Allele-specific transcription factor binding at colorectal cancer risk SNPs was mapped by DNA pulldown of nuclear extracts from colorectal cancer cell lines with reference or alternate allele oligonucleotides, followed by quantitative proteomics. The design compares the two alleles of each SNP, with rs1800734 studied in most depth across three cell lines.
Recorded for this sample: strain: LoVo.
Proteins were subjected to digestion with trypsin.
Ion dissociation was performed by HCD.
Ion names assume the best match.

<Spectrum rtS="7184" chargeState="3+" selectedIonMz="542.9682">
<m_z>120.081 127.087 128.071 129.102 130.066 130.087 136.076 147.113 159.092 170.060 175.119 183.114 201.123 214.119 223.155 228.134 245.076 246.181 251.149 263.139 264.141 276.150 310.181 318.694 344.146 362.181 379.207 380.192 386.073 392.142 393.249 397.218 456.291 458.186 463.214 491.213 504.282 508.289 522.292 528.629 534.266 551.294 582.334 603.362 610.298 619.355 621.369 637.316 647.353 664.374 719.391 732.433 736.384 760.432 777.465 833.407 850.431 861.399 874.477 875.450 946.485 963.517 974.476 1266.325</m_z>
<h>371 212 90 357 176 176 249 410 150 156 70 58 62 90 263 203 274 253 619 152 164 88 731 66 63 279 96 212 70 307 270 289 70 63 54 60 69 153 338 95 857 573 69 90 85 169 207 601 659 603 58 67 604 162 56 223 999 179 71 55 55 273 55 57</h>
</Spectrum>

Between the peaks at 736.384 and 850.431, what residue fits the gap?
The difference is 114.047, which corresponds to asparagine (N), residue mass 114.043.

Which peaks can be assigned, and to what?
{"147.11": "y1 +K", "246.18": "y2 +V", "393.25": "y3 +F", "522.29": "y4 +E", "637.32": "y5 +D", "736.38": "y6 +V", "850.43": "y7 +N", "963.52": "y8 +L", "251.15": "b2 +HL", "380.19": "b3 +E", "551.29": "b4 +K[+43.0058]", "276.15": "b4++", "664.37": "b5 +I", "777.47": "b6 +L", "129.10": "y1-H2O", "130.09": "y1-NH3", "504.28": "y4-H2O", "833.41": "y7-NH3", "946.49": "y8-NH3", "362.18": "b3-H2O", "534.27": "b4-NH3", "647.35": "b5-NH3", "760.43": "b6-NH3", "874.48": "b7-NH3", "223.16": "a2", "214.12": "NV internal", "228.13": "LN internal", "245.08": "DE internal", "344.15": "VDE internal", "392.14": "DEF internal", "458.19": "NVDE internal", "491.21": "VDEF internal", "120.08": "imm F"}

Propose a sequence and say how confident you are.
HLEK[+43.0058]ILNVDEFVK
Posterior probability: 95%

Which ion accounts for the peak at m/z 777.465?
That peak, m/z 777.465, is b6: the first 6 residues (HLEKIL), charge 1+.

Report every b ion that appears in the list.
b2, b3, b4, b5 and b6.

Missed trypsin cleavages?
There are none.